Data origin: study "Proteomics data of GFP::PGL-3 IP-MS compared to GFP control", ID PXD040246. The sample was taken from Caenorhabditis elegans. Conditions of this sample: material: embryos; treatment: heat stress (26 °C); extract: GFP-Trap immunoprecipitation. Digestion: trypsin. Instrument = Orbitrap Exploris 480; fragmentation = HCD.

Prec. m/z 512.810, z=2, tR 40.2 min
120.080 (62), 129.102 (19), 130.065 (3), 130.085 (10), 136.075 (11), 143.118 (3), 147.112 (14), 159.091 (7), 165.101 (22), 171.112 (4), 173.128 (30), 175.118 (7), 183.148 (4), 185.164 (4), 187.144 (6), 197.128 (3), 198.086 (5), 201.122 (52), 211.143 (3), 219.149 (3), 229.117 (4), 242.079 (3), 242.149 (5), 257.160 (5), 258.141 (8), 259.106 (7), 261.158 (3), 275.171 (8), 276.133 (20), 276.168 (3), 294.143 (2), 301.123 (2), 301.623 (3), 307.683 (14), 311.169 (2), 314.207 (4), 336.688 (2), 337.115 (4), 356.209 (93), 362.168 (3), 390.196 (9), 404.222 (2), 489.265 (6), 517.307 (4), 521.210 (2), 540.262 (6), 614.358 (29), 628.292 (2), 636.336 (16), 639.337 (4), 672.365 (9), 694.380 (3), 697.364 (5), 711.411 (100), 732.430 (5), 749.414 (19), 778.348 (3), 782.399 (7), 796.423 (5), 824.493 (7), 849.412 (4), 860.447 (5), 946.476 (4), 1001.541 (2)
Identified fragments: {"y1 +R": 175.118, "y3 +TQ": 404.222, "y4 +L": 517.307, "y5 +P": 614.358, "y5^2+": 307.683, "y6 +P": 711.411, "y6^2+": 356.209, "y7 +I": 824.493, "b2 +SL": 201.122, "b3 +I": 314.207, "y6-17": 694.380, "a2": 173.128, "int IP-28": 183.148, "int IP": 211.143}
Top hit: SLIPPLTQR 99%
PTMs: none
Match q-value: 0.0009
Organism: Caenorhabditis elegans
Precursor neutral mass: 1023.605 Da
Order not fixed by the main ion series: S1-L2, T7-Q8